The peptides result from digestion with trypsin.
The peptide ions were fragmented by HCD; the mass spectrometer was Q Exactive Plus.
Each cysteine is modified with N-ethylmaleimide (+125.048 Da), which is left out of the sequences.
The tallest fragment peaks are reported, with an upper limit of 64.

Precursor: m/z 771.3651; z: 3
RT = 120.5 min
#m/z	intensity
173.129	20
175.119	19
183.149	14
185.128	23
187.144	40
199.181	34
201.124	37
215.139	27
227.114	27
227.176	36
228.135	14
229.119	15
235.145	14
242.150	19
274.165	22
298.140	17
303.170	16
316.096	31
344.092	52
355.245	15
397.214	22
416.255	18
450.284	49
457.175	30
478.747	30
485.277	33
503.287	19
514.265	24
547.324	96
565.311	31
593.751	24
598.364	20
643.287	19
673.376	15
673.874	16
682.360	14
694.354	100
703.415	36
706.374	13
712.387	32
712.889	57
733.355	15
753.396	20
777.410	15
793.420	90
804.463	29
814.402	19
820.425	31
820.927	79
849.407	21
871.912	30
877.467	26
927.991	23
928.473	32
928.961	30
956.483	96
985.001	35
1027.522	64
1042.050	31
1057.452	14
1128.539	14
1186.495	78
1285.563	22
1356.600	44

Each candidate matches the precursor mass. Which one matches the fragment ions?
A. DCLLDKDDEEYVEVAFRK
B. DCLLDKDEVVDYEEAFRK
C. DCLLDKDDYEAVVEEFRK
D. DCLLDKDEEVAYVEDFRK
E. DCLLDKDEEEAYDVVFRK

D, i.e. DCLLDKDEEVAYVEDFRK. Matched b and y ions: 7 for A, 8 for B, 7 for C, 20 for D and 10 for E.

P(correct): 99%
Ion assignments:
| m/z | ion |
|---|---|
| 450.28 | y3 |
| 565.31 | y4 |
| 694.35 | y5 |
| 793.42 | y6 |
| 397.21 | y6^2 |
| 956.48 | y7 |
| 478.75 | y7^2 |
| 1027.52 | y8 |
| 514.27 | y8^2 |
| 814.40 | y13^2 |
| 871.91 | y14^2 |
| 985.00 | y16^2 |
| 344.09 | b2 |
| 457.18 | b3 |
| 1057.45 | b8 |
| 1186.50 | b9 |
| 593.75 | b9^2 |
| 1285.56 | b10 |
| 643.29 | b10^2 |
| 1356.60 | b11 |
| 316.10 | a2 |
| 199.18 | LL-CO internal |
| 201.12 | LD-CO internal |
| 227.18 | LL internal |
| 229.12 | LD internal |